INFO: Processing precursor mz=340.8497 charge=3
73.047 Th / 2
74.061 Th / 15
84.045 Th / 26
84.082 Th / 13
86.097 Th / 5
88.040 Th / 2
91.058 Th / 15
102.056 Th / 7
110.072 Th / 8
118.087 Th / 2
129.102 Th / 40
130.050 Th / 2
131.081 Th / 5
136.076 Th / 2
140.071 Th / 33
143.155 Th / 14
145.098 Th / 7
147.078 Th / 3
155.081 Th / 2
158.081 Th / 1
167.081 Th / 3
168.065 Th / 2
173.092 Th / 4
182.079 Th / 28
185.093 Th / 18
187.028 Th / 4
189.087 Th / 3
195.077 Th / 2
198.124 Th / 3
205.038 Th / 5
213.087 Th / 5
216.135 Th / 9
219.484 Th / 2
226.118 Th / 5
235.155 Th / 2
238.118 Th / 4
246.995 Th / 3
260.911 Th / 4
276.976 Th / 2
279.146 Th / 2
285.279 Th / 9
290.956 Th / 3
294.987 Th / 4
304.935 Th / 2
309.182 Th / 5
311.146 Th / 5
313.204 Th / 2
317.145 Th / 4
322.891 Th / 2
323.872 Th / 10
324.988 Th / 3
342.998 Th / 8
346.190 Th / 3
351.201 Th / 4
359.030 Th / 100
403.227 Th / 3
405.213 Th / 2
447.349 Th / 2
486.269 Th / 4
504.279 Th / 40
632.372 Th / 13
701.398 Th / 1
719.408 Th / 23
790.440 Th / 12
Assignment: ETASKTREV - 0.99
Mods: none
Monoisotopic mass: 1019.5247 Da
Precursor error: +2.5 ppm
Intensity explained: 29%
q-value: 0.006
Protein: Coiled-coil domain-containing protein 121 (CCDC121, Q6ZUS5)
Protein positions: 134-142
Fragment ions: 74.061 [T immonium] | 84.045 [E-H2O immonium] | 84.082 [K-NH3 immonium] | 102.056 [a1+] | 118.087 [y1+] | 213.087 [b2-H2O+] | 351.201 [y6-H2O++] | 403.227 [y3+] | 486.269 [y4-H2O+] | 504.279 [y4+] | 632.372 [y5+] | 701.398 [y6-H2O+] | 719.408 [y6+] | 790.440 [y7+]

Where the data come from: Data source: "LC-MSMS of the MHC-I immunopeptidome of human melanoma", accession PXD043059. The sample was taken from Homo sapiens. Experimental condition: extract: MHC class I immunoprecipitated peptides. Peptides analyzed as is, no protease digest. For these measurements the instrument was orbitrap.